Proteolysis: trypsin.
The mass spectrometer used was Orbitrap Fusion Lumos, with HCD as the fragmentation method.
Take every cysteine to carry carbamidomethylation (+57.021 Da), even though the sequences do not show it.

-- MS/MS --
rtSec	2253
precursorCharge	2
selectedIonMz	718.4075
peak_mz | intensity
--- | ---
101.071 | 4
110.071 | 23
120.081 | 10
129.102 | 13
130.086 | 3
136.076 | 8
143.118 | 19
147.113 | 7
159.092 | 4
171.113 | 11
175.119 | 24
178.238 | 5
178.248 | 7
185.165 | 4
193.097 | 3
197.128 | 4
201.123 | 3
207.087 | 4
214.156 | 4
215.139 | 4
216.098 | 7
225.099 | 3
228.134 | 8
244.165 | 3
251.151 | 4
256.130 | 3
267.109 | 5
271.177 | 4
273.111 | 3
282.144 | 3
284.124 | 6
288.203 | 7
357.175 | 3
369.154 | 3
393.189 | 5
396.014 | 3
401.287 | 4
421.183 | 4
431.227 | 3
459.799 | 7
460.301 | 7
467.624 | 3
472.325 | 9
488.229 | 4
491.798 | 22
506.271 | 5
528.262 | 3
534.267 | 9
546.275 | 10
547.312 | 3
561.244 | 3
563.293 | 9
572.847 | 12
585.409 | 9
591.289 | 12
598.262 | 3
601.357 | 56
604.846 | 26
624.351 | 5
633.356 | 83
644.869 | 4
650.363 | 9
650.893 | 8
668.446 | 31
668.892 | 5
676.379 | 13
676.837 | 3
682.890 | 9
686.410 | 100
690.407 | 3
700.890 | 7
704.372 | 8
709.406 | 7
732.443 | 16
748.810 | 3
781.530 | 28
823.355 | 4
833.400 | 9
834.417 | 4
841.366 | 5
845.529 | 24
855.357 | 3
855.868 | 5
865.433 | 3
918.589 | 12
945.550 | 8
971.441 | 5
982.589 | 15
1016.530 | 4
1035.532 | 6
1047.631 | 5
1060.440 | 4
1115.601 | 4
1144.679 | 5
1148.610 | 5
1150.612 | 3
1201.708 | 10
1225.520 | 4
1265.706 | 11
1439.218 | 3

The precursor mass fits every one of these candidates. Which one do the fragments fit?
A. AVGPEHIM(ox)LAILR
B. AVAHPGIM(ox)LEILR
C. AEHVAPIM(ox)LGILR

Chosen: A (AVGPEHIM(ox)LAILR). b and y ion matches: 19 for A, 9 for B and 7 for C.

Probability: 99%
Identified fragments:
175.119  y1+
288.203  y2+
401.287  y3+
472.325  y4+
585.409  y5+
732.443  y6+
845.529  y7+
982.589  y8+
491.798  y8++
604.846  y10++
1265.706  y11+
633.356  y11++
682.890  y12++
171.113  b2+
228.134  b3+
591.289  b6+
704.372  b7+
1035.532  b10+
1148.610  b11+
271.177  y2-NH3+
668.446  y6-CH4SO+
781.530  y7-CH4SO+
918.589  y8-CH4SO+
459.799  y8-CH4SO++
1047.631  y9-CH4SO+
547.312  y9-H2O++
1144.679  y10-CH4SO+
572.847  y10-CH4SO++
1201.708  y11-CH4SO+
601.357  y11-CH4SO++
624.351  y11-H2O++
650.893  y12-CH4SO++
833.400  b8-H2O+
143.118  a2+
563.293  a6+
676.379  a7+
686.410  p-CH4SO++
709.406  p-H2O++
284.124  int. GPE
421.183  int. GPEH
110.071  imm. H
460.301  y8-CH4SO++ iso1